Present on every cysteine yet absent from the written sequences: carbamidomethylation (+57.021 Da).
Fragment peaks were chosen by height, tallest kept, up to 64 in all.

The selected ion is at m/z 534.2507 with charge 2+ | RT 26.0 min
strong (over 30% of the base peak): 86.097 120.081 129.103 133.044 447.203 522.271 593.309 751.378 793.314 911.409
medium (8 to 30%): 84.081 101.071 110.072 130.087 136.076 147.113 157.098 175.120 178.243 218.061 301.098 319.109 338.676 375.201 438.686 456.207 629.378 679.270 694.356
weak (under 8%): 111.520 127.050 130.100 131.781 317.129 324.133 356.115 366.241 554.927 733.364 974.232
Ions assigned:
  175.12 y1 +R
  375.20 y3 +AE
  522.27 y4 +F
  593.31 y5 +A
  694.36 y6 +T
  751.38 y7 +G
  911.41 y8 +C
  456.21 y8^2+
  157.10 b2 +GV
  317.13 b3 +C
  338.68 y6-H2O^2+
  733.36 y7-H2O
  447.20 y8-H2O^2+
  129.10 a2
  218.06 internal-CG
  301.10 internal-CGT-H2O
  319.11 internal-CGT
  120.08 imm. F
  133.04 imm. C(cam)
Possible sequences: {"GVCGTAFAER": "99%"}
PTMs: only the fixed ones | Theoretical neutral mass: 1066.4866 Da | Precursor mass error: +0.3 ppm | Explained intensity: 71% | Cleavages seen: 7 of 9 | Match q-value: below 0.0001

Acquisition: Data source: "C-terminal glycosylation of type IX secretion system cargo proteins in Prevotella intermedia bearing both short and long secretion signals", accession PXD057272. Sampled organism(s): Prevotella intermedia ATCC 25611 = DSM 20706. Sample conditions: strain: ATCC 25611; medium: brain-heart infusion and tryptic soy broth with hemin, vitamin K and cysteine; time: 24 h growth. The proteins underwent trypsin digestion. Measurements were performed with Orbitrap Fusion Lumos as the instrument.